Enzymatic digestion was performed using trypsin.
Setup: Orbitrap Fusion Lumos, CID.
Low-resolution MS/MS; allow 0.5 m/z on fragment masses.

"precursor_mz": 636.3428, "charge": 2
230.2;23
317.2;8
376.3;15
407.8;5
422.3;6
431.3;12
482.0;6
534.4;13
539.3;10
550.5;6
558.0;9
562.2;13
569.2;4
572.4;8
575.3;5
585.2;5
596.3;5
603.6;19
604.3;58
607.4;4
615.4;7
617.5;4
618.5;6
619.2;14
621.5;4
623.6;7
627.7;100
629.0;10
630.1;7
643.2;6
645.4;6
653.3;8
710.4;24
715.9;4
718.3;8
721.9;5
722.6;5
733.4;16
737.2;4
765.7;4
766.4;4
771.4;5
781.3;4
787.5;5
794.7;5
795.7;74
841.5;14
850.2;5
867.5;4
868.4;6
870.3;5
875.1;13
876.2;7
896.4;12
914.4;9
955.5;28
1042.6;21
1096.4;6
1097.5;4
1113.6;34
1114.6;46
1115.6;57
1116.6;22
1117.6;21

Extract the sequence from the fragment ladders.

The precursor's neutral mass is 1270.671 Da, given m/z 636.3428 and charge 2+.

y ions in order from the C-terminus, measured from water plus a proton (19.018):
y1 376.3: +357.3 = K(+229.16)
y2 539.3: +163.0 = Y
y3 653.3: +114.0 = N
y4 710.4: +57.1 = G
y5 841.5: +131.1 = M
y6 955.5: +114.0 = N
Step from the final y ion to the whole peptide (MH+): 316.2 = S with the terminal +229.16

b series, N-terminal residue first, counted from a proton (1.007):
b1 317.2: +316.2 = S with the terminal +229.16
b2 431.3: +114.1 = N
b3 562.2: +130.9 = M
b4 619.2: +57.0 = G
b5 733.4: +114.2 = N
b6 896.4: +163.0 = Y
MH+ less water exceeds the last b ion by 357.3, corresponding to K(+229.16)

This spectrum was matched to (+229.16)-SNMGNYK(+229.16), which has a computed mass of 1270.675 Da.

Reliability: confident, 99%
Annotation: 317.2: b1, 376.3: y1, 431.3: b2, 534.4: a3, 539.3: y2, 562.2: b3, 619.2: b4, 627.7: precursor-H2O^2, 653.3: y3, 710.4: y4, 733.4: b5, 841.5: y5, 868.4: a6, 896.4: b6, 955.5: y6